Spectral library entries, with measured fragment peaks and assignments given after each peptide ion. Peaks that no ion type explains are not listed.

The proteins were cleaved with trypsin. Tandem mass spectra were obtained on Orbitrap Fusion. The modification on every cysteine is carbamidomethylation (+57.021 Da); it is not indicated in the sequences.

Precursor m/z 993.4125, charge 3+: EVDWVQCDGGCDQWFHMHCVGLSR
159.091 67 imm. W
175.119 44 y1
201.123 57 a2
211.108 38 b2-H2O
228.134 16 VQ internal
229.118 17 b2
230.077 19 DGG internal
262.151 20 y2
274.118 34 DW-CO internal
302.113 56 DW internal
326.135 66 b3-H2O
344.144 57 b3
401.181 23 VDW internal
432.256 31 y4
502.230 43 a4
512.214 24 b4-H2O
530.224 39 b4
531.322 19 y5
548.761 17 y9 2+
691.352 40 y6
770.852 23 y12-NH3 2+
828.415 66 y7
959.452 45 y8
973.913 51 y16 2+
974.411 73 y16 2+ isotope
1031.425 21 y17 2+
1031.923 30 y17 2+ isotope
1096.514 45 y9
1111.445 49 y18 2+
1166.464 22 y19-H2O 2+
1166.964 100 y19-NH3 2+
1175.474 23 y19 2+
1175.972 40 y19 2+ isotope
1225.005 27 y20 2+
1225.503 52 y20 2+ isotope
1243.577 19 y10
Conf.: 99%

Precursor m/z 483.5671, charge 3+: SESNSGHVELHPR
175.119 100 y1
189.087 99 a2
199.070 13 b2-H2O
217.081 41 b2
272.171 48 y2
444.245 46 y7 2+
472.754 24 y8 2+
516.273 18 y9 2+
522.317 23 y4
573.296 25 y10 2+
616.809 65 y11 2+
617.313 67 y11 2+ isotope
651.356 61 y5
750.429 57 y6
Conf.: 99%

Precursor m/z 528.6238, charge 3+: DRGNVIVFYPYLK
120.081 19 imm. F
129.102 4 y1-H2O
136.076 14 imm. Y
147.113 5 y1
156.077 2 b3-H2O 2+
219.149 5 VF-CO internal
233.128 13 YP-CO internal
242.186 2 y2-H2O
247.144 5 VF internal
255.109 2 b2-NH3
260.197 11 y2
261.123 25 YP internal
271.637 1 b5 2+
272.135 1 b2
283.144 7 FY-CO internal
311.139 2 FY internal
328.176 1 b6 2+
374.207 14 PYL internal
408.191 2 FYP internal
410.207 1 VFY internal
415.206 3 a4
423.260 6 y3
424.187 4 YPY internal
426.172 2 b4-NH3
427.240 1 RGNV internal
443.199 28 b4
502.302 1 y4-H2O
507.261 2 VFYP internal
514.273 50 a5
520.313 60 y4
525.241 2 b5-NH3
537.271 3 YPYL internal
542.268 100 b5
627.357 17 a6
655.352 37 b6
683.376 18 y5
726.426 8 a7
754.420 13 b7
830.444 20 y6
873.493 3 a8
901.489 4 b8
929.512 20 y7
Conf.: 99%

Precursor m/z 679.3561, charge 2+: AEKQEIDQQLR
173.092 14 a2
175.119 14 y1
201.087 9 b2
240.134 24 EK-H2O internal
257.161 5 KQ internal
258.108 4 QE internal
258.145 4 EK internal
288.203 7 y2
311.171 3 b3-H2O
329.182 7 b3
368.193 3 EKQ-H2O internal
371.193 2 QEI internal
386.203 5 EKQ internal
416.261 7 y3
439.229 10 b4-H2O
440.212 5 b4-NH3
457.240 22 b4
499.287 2 KQEI internal
506.264 7 y8-H2O 2+
526.309 2 y4-H2O
527.293 5 y4-NH3
544.320 52 y4
568.272 3 b5-H2O
569.255 3 b5-NH3
570.312 3 y9-H2O 2+
570.804 9 y9-NH3 2+
579.317 52 y9 2+
586.282 9 b5
634.833 3 y10-H2O 2+
642.320 3 y5-NH3
643.838 4 y10 2+
659.347 47 y5
670.349 4 parent-H2O 2+
670.843 11 parent-NH3 2+
699.367 3 b6
772.431 51 y6
814.394 3 b7
883.463 8 y7-H2O
884.454 3 y7-NH3
901.474 100 y7
1011.522 13 y8-H2O
1012.507 34 y8-NH3
1029.532 86 y8
1157.627 15 y9
Conf.: 99%

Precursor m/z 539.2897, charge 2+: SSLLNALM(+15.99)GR
147.076 5 a2
157.060 5 b2-H2O
175.071 13 b2
175.119 14 y1
232.140 3 y2
270.145 43 b3-H2O
288.155 13 b3
299.171 5 LNA internal
379.176 9 y3
428.262 19 y4-CH4SO
492.260 14 y4
499.297 24 y5-CH4SO
563.296 15 y5
613.340 100 y6-CH4SO
677.339 44 y6
726.424 54 y7-CH4SO
790.421 20 y7
839.508 13 y8-CH4SO
Conf.: 99%

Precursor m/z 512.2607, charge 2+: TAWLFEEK
120.081 16 imm. F
129.102 16 y1-H2O
130.086 10 y1-NH3
145.097 98 a2
147.113 16 y1
159.092 100 imm. W
173.092 22 b2
230.128 5 AW-CO internal
233.165 12 LF-CO internal
241.081 2 EE-H2O internal
249.123 10 FE-CO internal
258.123 9 AW internal
258.144 35 y2-H2O
259.092 7 EE internal
261.159 11 LF internal
272.176 26 WL-CO internal
276.155 31 y2
277.118 21 FE internal
300.170 19 WL internal
359.170 6 b3
371.208 2 AWL internal
387.187 30 y3-H2O
390.202 8 LFE internal
405.198 17 y3
406.160 10 FEE internal
417.704 5 y6-NH3 2+
447.239 7 WLF internal
519.244 4 LFEE internal
534.255 3 y4-H2O
552.266 58 y4
576.280 3 WLFE internal
647.336 2 y5-H2O
665.350 43 y5
851.429 26 y6
922.462 5 y7
Conf.: 99%